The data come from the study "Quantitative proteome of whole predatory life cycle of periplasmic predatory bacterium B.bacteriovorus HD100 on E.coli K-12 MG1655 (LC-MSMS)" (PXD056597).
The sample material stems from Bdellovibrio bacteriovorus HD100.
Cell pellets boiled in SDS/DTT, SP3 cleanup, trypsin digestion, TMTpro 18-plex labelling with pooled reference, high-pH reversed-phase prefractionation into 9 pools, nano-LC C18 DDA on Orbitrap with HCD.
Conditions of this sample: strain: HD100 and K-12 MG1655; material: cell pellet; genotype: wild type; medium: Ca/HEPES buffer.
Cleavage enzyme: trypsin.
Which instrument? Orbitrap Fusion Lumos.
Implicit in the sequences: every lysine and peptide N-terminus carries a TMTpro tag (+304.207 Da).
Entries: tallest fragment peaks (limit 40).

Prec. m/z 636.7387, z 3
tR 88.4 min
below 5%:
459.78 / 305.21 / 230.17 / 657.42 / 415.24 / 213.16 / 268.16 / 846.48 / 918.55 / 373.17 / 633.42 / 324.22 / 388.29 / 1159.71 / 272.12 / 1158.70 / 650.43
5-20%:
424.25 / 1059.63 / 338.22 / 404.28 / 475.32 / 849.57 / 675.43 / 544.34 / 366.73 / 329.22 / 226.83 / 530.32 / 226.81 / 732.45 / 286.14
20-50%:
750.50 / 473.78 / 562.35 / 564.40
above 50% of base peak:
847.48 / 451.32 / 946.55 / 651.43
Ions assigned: 213.16 is internal VI, 272.12 is internal GDV, 286.14 is internal IGD, 305.21 is whole tag, 373.17 is internal SIGD, 404.28 is b1, 451.32 is y1, 475.32 is b2, 544.34 is b3-18, 562.35 is b3, 564.40 is y2, 633.42 is y3-18, 651.43 is y3, 657.42 is b4-18, 675.43 is b4, 732.45 is b5, 750.50 is y4, 847.48 is b6, 849.57 is y5, 918.55 is a7, 946.55 is b7, 1059.63 is b8, 1158.70 is b9, 1159.71 is b9 M+1
Candidate: VASIGDVIVVSIK [confident]
Chemical formula: C75[13C]14H156N16[15N]4O24 | Calculated mass: 1907.1952 Da | Error: -0.5 ppm | Share of listed intensity explained: 81% | Backbone bonds with an ion: 12 of 12 | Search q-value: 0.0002 | Organism: Bdellovibrio bacteriovorus | Order not fixed by the main ion series: none